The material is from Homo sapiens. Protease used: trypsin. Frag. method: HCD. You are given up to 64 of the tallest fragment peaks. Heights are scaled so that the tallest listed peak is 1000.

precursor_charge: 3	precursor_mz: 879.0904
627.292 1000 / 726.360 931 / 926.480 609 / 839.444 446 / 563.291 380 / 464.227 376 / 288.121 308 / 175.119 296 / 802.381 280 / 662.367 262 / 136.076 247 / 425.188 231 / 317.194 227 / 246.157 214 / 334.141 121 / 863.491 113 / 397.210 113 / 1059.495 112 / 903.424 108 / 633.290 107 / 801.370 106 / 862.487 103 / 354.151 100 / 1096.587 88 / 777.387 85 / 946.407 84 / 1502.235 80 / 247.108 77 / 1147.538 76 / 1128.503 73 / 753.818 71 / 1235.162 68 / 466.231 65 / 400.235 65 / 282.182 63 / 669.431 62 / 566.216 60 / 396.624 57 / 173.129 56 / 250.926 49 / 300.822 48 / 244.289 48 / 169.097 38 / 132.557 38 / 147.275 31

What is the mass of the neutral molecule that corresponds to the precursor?
The calculation (m/z − 1.00728) × 3 returns 2634.249 Da.

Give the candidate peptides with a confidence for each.
TTYHWQELSYTEGLSLVYM[+15.9949]AAR, probability 0.99

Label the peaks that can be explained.
- 136.076: imm. Y
- 175.119: y1
- 246.157: y2
- 288.121: int TEG
- 317.194: y3
- 464.227: y4
- 563.291: y5-CH4SO
- 627.292: y5
- 662.367: y6-CH4SO
- 726.360: y6
- 839.444: y7
- 926.480: y8
- 946.407: b7
- 1059.495: b8
- 1096.587: y10
- 1128.503: b9-H2O